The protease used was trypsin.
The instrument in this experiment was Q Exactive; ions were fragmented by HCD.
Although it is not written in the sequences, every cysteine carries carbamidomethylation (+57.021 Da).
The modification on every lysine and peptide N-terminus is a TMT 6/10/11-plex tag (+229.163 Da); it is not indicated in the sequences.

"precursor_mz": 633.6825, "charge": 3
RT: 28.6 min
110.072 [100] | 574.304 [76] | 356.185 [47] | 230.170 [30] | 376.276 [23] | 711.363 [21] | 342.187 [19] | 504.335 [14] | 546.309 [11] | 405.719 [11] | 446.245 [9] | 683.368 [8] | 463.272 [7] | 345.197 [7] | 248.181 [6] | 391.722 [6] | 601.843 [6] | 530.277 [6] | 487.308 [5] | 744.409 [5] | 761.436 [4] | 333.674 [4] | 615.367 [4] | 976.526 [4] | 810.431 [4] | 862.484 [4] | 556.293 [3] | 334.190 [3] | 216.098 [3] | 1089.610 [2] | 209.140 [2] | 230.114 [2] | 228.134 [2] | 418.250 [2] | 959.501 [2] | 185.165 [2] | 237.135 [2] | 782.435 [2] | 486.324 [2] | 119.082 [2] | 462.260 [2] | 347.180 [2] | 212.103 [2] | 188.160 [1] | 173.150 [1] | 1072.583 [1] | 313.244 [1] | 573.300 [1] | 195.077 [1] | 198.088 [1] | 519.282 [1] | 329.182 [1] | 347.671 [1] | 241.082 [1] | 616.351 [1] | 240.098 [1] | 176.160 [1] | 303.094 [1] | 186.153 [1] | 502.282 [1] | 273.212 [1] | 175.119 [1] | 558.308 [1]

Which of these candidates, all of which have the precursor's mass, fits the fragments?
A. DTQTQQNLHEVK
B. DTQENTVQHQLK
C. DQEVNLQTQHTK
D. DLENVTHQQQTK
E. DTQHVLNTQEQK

E: DTQHVLNTQEQK. The counts of b and y ions that match are 4 for A, 4 for B, 2 for C, 2 for D and 15 for E.

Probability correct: 99%
Annotated peaks: imm H 110.072; b3 574.304; b4++ 356.185; intact tag 230.170; y1 376.276; b4 711.363; y2 504.335; a3 546.309; b5++ 405.719; b2 446.245; a4 683.368; b1 345.197; y2-NH3 487.308; y4-NH3 744.409; y4 761.436; y3-H2O 615.367; y6 976.526; b5 810.431; y5 862.484; b3-H2O 556.293; int(NT) 216.098; y7 1089.610; int(HV-CO) 209.140; int(TQ) 230.114; int(LN) 228.134; a2 418.250; y6-NH3 959.501; int(HV) 237.135; a5 782.435; y2-H2O 486.324; b6++ 462.260; b4-H2O++ 347.180; int(TQ-H2O) 212.103; y7-NH3 1072.583; int(NT-H2O) 198.088; b7++ 519.282; int(LNT) 329.182; b4-NH3++ 347.671; y3-NH3 616.351